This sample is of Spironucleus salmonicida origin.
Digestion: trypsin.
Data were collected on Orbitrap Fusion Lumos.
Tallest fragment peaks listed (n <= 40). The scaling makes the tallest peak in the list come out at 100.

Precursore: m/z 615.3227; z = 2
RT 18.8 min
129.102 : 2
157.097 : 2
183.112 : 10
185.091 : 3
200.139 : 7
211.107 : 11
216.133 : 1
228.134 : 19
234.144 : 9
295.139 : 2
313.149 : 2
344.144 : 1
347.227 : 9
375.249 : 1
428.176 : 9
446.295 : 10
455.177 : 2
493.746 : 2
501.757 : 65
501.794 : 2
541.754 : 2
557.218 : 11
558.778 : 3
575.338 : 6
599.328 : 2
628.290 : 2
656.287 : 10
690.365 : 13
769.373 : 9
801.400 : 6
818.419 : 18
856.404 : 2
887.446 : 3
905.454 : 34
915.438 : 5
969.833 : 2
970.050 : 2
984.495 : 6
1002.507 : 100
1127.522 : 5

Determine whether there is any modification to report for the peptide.
No, none.

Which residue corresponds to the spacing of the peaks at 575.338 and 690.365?
That is a gap of 115.027, so it matches aspartate (D) (residue mass 115.027).

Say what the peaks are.
y2 234.144; y3 347.227; y4 446.295; y5 575.338; y6 690.365; y7 818.419; y8 905.454; y9 1002.507; y9^2 501.757; y10^2 558.778; b2 228.134; y1-18 129.102; y2-18 216.133; y7-17 801.400; y8-18 887.446; y9-18 984.495; b2-17 211.107; a2 200.139; internal PS-28 157.097; internal PS 185.091; internal PSQ-18 295.139; internal PSQ 313.149; internal DEV 344.144; internal PSQD 428.176; internal PSQDE 557.218; internal PSQDEV 656.287

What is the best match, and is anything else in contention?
{"INPSQDEVLSK": "99%"}

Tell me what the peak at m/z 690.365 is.
The signal at m/z 690.365 corresponds to y6, namely the last 6 residues (DEVLSK), charge 1+.

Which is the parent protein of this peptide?
Uncharacterized protein (SS50377_24725, A0A9P8RX44), residues 104 to 114; it is shared, with other genes numbering 1.

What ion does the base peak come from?
At m/z 1002.507 the ion is y9, which denotes the last 9 residues (PSQDEVLSK), charge 1+.